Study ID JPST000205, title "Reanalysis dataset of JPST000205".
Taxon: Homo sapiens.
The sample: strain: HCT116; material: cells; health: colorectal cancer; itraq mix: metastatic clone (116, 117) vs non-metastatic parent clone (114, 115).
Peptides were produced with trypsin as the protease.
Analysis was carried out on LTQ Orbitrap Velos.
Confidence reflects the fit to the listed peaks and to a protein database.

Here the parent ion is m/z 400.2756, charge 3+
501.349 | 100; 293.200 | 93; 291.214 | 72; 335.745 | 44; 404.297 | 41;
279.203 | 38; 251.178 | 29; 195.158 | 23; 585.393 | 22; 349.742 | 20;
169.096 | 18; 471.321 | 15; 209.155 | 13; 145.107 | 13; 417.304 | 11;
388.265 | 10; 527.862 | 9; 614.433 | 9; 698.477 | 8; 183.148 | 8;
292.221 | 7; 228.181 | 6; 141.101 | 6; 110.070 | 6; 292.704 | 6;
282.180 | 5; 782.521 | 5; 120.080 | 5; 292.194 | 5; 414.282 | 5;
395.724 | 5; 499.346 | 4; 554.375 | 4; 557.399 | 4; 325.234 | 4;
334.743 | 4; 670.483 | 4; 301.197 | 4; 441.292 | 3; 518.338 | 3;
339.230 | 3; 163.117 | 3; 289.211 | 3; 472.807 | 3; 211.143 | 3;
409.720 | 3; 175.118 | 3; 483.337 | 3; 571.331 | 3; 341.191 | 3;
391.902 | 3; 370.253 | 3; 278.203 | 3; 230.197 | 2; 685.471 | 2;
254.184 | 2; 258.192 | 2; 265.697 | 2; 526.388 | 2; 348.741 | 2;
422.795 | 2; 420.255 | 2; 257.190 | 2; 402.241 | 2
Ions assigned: y1 +K[iTRAQ4plex] 291.214, y2 +L 404.297, y3 +P 501.349, y3^2+ 251.178, y4 +L 614.433, y5 +A 685.471, y6 +P 782.521, b1 +[iTRAQ4plex]-K[iTRAQ4plex] 417.304, b1^2+ 209.155, b3 +PA 585.393, b3^2+ 293.200, b4 +L 698.477, b4^2+ 349.742, y3-H2O 483.337, a3 557.399, a4 670.483, int(PA-CO) 141.101, int(PA) 169.096, int(LP-CO) 183.148, int(LP) 211.143, int(PAL) 282.180, whole tag 145.107, y1 iso1 292.221
Matches:
  [iTRAQ4plex]-K[iTRAQ4plex]PALPLK[iTRAQ4plex] (0.98)
PTMs: an iTRAQ 4-plex tag on the N-terminus, an iTRAQ 4-plex tag on K1 and an iTRAQ 4-plex tag on K7 | Elemental formula: C49[13C]9H103N12[15N]3O11 | Calculated mass: 1197.8174 Da | From protein: CTD small phosphatase-like protein 2 (CTDSPL2, Q05D32) | Residues: 275-281 | Observed mass: 1197.805 Da | Order not fixed by the main ion series: none